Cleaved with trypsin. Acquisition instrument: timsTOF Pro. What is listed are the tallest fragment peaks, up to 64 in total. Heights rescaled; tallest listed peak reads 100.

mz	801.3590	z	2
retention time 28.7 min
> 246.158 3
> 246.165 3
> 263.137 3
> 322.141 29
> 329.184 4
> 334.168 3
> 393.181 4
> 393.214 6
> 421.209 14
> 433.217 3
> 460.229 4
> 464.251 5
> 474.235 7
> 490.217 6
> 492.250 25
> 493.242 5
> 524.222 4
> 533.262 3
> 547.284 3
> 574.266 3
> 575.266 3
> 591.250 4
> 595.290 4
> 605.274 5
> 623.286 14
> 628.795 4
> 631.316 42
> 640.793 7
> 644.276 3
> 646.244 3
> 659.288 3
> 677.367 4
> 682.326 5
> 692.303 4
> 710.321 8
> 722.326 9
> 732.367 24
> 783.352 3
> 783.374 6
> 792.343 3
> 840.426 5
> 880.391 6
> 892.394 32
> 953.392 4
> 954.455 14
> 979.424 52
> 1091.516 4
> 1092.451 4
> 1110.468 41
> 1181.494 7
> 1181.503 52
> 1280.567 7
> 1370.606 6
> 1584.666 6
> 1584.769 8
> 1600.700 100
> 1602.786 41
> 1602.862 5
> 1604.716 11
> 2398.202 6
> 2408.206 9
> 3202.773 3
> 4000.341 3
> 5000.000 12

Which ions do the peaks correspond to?
int YV 263.14
b3 322.14
a4 393.21
b4 421.21
y4 433.22
a5 464.25
b5-H2O 474.24
y9 2+ 490.22
b5 492.25
y11 2+ 591.25
a6 595.29
b6-H2O 605.27
b6 623.29
y6 631.32
y12 2+ 640.79
a7 682.33
b7-H2O 692.30
b7 710.32
y13 2+ 722.33
y7 732.37
precursor-H2O 2+ 792.34
y8 892.39
b9-H2O 953.39
y9 979.42
y10-H2O 1092.45
y10 1110.47
y11 1181.50
y12 1280.57

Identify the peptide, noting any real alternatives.
SAYVAMSC(cam)TPTGSNR, 0.99

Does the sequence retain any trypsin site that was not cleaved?
None.

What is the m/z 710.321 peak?
The peak at m/z 710.321 is b7: the first 7 residues (SAYVAMS), charge 1+.